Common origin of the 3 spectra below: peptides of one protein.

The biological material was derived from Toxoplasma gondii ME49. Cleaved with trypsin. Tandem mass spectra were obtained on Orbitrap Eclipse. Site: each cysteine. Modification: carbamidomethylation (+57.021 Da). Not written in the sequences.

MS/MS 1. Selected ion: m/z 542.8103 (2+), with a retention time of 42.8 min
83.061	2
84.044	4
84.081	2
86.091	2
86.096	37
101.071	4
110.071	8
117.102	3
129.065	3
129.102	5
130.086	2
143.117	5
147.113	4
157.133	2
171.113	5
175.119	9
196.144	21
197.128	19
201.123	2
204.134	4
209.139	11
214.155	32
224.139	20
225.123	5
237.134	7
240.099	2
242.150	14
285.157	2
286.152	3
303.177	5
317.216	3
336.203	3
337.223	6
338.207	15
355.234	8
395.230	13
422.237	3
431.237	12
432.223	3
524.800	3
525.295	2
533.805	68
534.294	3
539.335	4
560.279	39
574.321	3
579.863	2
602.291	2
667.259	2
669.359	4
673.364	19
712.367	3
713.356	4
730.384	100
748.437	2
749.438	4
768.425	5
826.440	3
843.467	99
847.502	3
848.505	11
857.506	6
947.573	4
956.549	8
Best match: QLLGLEQQR
Confidence in the match: confident, 99%
Other possibilities: none in contention
Peak annotations: 84.044 E-H2O immonium | 86.096 L/I immonium | 101.071 a1 | 143.117 int LG-CO | 171.113 int LG | 175.119 y1 | 214.155 a2 | 224.139 b2-H2O | 225.123 b2-NH3 | 242.150 b2 | 286.152 y2-NH3 | 303.177 y2 | 337.223 b3-H2O | 338.207 b3-NH3 | 355.234 b3 | 395.230 b4-NH3 | 422.237 y7 2+ | 431.237 y3 | 533.805 precursor-H2O 2+ | 534.294 precursor-NH3 2+ | 560.279 y4 | 673.364 y5 | 712.367 y6-H2O | 713.356 y6-NH3 | 730.384 y6 | 826.440 y7-NH3 | 843.467 y7 | 956.549 y8
Likely co-fragmented peptide: HVVFGQVLGK, charge 2, m/z 542.32; its peaks: 147.113 y1 | 204.134 y2 | 237.134 b2 | 317.216 y3 | 336.203 b3 | 748.437 y7 | 847.502 y8

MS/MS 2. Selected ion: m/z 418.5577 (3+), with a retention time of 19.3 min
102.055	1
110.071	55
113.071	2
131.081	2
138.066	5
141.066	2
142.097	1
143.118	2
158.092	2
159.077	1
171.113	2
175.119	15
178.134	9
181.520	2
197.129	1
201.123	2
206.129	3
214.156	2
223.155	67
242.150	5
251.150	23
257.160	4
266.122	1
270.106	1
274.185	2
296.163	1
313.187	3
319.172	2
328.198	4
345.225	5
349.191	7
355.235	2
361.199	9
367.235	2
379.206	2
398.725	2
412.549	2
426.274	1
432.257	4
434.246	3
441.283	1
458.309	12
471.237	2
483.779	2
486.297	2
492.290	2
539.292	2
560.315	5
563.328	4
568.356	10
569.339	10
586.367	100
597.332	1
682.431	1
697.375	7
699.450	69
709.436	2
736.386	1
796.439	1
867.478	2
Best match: GTEVAVHQLGSR
Confidence in the match: confident, 99%
Other possibilities: none in contention
Peak annotations: 102.055 E immonium | 110.071 H immonium | 131.081 a2 | 141.066 b2-H2O | 158.092 y1-NH3 | 159.077 b2 | 175.119 y1 | 270.106 b3-H2O | 319.172 y3 | 349.191 y6 2+ | 398.725 y7 2+ | 432.257 y4 | 434.246 y8 2+ | 483.779 y9 2+ | 560.315 y5 | 697.375 y6 | 796.439 y7 | 867.478 y8
Likely co-fragmented peptide: HIQLAVR, charge 2, m/z 418.76; its peaks: 251.150 b2 | 274.185 y2 | 345.225 y3 | 379.206 b3 | 458.309 y4 | 492.290 b4 | 563.328 b5 | 586.367 y5 | 699.450 y6

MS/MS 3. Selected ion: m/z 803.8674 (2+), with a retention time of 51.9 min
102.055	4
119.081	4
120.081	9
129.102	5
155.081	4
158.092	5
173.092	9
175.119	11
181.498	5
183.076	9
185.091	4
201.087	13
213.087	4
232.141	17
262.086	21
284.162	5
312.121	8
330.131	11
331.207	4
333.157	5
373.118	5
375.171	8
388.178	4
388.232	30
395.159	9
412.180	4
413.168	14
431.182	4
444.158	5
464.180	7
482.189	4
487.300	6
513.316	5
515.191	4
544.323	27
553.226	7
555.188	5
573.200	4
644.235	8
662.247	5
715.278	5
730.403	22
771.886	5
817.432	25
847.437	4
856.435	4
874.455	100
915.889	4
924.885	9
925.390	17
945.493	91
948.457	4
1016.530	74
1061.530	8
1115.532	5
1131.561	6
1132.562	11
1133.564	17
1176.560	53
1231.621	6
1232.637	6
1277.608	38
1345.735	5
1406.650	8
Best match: EAETCAAGSWGVGVGR
Confidence in the match: confident, 99%
Other possibilities: none in contention
Peak annotations: 102.055 a1 | 158.092 y1-NH3 | 173.092 a2 | 175.119 y1 | 183.076 b2-H2O | 201.087 b2 | 232.141 y2 | 262.086 int TC | 312.121 b3-H2O | 330.131 b3 | 331.207 y3 | 388.232 y4 | 413.168 b4-H2O | 431.182 b4 | 487.300 y5 | 544.323 y6 | 573.200 b5-H2O | 644.235 b6-H2O | 662.247 b6 | 715.278 b7-H2O | 730.403 y7 | 817.432 y8 | 874.455 y9 | 945.493 y10 | 1016.530 y11 | 1176.560 y12 | 1277.608 y13 | 1406.650 y14

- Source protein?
  GYF domain-containing protein (TGME49_298610, A0A125YK80).